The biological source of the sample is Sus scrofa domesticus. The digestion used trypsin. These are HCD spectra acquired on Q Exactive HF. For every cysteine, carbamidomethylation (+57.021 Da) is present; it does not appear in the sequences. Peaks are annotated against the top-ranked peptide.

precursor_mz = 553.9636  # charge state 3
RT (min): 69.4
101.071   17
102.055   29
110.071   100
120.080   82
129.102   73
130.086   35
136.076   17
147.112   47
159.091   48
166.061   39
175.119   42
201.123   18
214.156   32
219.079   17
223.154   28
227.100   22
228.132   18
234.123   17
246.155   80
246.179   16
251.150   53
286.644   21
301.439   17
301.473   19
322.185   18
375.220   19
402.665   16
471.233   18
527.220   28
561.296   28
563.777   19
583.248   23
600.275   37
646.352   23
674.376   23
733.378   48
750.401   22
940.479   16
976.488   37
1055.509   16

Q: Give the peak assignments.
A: 175.119 y1 | 246.155 y2 | 561.296 y5 | 674.376 y6 | 940.479 y8 | 1055.509 y9 | 563.777 y10(2+) | 251.150 b2 | 322.185 b3 | 223.154 a2 | 102.055 imm(E) | 110.071 imm(H)

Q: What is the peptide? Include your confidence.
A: LHALVADEHLTVDAR [0.99]

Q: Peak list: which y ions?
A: y1, y2, y5, y6, y8, y9 and y10.